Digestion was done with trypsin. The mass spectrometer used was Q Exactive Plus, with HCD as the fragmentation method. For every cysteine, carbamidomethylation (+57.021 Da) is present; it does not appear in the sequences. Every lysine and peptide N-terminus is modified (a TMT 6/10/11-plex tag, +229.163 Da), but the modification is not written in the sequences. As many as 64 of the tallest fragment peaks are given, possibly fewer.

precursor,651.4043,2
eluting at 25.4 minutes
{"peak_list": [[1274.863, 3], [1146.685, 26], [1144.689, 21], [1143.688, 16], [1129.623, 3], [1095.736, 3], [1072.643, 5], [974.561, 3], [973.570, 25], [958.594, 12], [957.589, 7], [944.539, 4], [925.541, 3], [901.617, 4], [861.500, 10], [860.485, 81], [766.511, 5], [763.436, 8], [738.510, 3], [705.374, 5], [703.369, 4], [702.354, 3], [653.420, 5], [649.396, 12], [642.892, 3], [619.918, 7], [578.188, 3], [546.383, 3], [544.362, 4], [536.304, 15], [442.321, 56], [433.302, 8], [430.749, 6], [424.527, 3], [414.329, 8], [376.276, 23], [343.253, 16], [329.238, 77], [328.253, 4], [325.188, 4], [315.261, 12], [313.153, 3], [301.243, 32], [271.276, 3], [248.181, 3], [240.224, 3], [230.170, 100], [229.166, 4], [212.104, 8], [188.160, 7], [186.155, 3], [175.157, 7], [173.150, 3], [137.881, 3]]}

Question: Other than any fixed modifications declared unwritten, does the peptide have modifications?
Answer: None to report.

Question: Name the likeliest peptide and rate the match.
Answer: VLPNLCK
Estimated probability: 0.99

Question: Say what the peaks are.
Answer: 212.104 [int PN]; 230.170 [cleaved tag]; 301.243 [a1]; 325.188 [int LPN]; 329.238 [b1]; 376.276 [y1]; 414.329 [a2]; 430.749 [y5++]; 442.321 [b2]; 536.304 [y2]; 642.892 [parent-NH3++]; 649.396 [y3]; 653.420 [b4]; 738.510 [a5]; 763.436 [y4]; 766.511 [b5]; 860.485 [y5]; 973.570 [y6]

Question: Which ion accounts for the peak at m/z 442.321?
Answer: The peak at m/z 442.321 is the ion b2, which here means the first 2 residues (VL), charge 1+.

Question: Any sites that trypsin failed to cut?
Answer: None present.